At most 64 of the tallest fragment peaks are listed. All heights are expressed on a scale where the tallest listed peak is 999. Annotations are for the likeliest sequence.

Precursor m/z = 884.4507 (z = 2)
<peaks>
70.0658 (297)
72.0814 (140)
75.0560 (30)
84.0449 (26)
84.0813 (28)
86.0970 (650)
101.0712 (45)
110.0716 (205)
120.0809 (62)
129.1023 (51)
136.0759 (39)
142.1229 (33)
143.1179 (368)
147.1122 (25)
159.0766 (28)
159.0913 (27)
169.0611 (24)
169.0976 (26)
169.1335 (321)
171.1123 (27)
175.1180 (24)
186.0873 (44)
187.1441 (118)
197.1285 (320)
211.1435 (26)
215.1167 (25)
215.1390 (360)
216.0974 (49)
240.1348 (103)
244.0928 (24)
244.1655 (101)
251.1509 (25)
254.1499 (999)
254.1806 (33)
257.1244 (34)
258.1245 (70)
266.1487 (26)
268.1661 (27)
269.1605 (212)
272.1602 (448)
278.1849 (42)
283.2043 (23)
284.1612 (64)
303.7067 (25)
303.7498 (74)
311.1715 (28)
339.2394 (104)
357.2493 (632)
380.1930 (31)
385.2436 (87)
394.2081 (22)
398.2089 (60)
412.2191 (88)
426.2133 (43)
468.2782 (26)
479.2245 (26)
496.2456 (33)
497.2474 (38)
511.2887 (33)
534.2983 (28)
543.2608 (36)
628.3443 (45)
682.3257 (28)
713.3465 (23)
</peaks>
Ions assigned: {"y2 +HL": 269.1605, "y4 +IE": 511.2887, "y6 +SD": 713.3465, "b2 +LT": 215.1390, "b3 +G": 272.1602, "b4 +I": 385.2436, "y2-H2O": 251.1509, "y3-H2O": 380.1930, "b2-H2O": 197.1285, "b3-H2O": 254.1499, "a2": 187.1441, "a3": 244.1655, "a4": 357.2493, "internal-GI-CO": 143.1179, "internal-TG": 159.0766, "internal-GI": 171.1123, "internal-IP": 211.1435, "internal-SQ": 216.0974, "internal-PVS-H2O": 266.1487, "internal-GIP": 268.1661, "internal-PVS": 284.1612, "internal-PVSQ": 412.2191, "internal-PVSQM": 543.2608, "P immonium": 70.0658, "V immonium": 72.0814, "E-H2O immonium": 84.0449, "L/I immonium": 86.0970, "Q immonium": 101.0712, "H immonium": 110.0716}
Putative peptide: LTGIPVSQMGASDIEHL
Confidence: likely

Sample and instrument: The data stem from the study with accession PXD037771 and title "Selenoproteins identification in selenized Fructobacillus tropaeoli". Sample origin: Fructobacillus tropaeoli. Conditions of this sample: strain: CRL 2034; material: cell-free extract; medium: MRSf; time: 24 h growth; extract: size-exclusion chromatography selenium peak fraction, trypsin digest. Digestion: trypsin. Instrument: Q Exactive HF; fragmentation: HCD.